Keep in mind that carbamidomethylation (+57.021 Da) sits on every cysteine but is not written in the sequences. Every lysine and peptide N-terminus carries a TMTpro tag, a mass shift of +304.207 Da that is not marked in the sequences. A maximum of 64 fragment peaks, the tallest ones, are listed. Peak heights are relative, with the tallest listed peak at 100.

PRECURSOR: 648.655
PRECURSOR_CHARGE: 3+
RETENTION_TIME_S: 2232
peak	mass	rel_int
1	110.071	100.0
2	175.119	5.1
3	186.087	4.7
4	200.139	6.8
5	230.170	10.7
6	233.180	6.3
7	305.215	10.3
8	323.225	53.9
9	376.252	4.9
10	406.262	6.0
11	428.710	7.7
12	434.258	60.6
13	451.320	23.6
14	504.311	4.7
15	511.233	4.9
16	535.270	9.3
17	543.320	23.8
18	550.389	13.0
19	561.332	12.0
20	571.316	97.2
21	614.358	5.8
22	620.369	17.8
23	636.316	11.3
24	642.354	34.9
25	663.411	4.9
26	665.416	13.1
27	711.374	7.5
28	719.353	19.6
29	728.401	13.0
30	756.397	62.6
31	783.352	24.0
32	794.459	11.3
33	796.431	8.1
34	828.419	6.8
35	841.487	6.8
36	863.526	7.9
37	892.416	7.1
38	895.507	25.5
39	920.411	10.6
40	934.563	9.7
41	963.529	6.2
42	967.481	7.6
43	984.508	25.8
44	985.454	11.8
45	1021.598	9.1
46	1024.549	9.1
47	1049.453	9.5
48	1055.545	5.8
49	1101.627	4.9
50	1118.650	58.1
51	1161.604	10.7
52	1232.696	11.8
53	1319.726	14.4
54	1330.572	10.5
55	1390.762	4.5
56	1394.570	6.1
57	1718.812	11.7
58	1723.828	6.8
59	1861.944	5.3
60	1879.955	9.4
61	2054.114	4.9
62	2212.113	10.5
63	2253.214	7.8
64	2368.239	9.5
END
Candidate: DDTM(ox)HETEDVK (confident)
Chemical formula: C68[13C]14H132N16[15N]4O31S
Explained intensity: 32%
Bond coverage: 9 of 10
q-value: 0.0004
Precursor neutral mass: 1942.943 Da
Order not fixed by the main ion series: D1-D2
Identified fragments: y1 (451.32), y2 (550.39), y3 (665.42), y4 (794.46), y5 (895.51), y6 (1024.55), y7 (1161.60), b2 (535.27), b3 (636.32), b4 (783.35), b5 (920.41), b6 (1049.45), b9 (1394.57), b4-CH4SO (719.35), b6-CH4SO (985.45), b9-CH4SO (1330.57), a5 (892.42), imm H (110.07), intact tag (305.22)

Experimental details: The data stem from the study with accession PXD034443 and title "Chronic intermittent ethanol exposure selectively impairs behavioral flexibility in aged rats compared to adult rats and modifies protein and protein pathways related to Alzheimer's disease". Species: Rattus norvegicus. Recorded for this sample: material: hippocampus; time: young adult (8 weeks old at start); tmt mix: ethanol gavage and water gavage rats; fraction: 4. Peptides were produced with trypsin as the protease. Spectra from Q Exactive HF.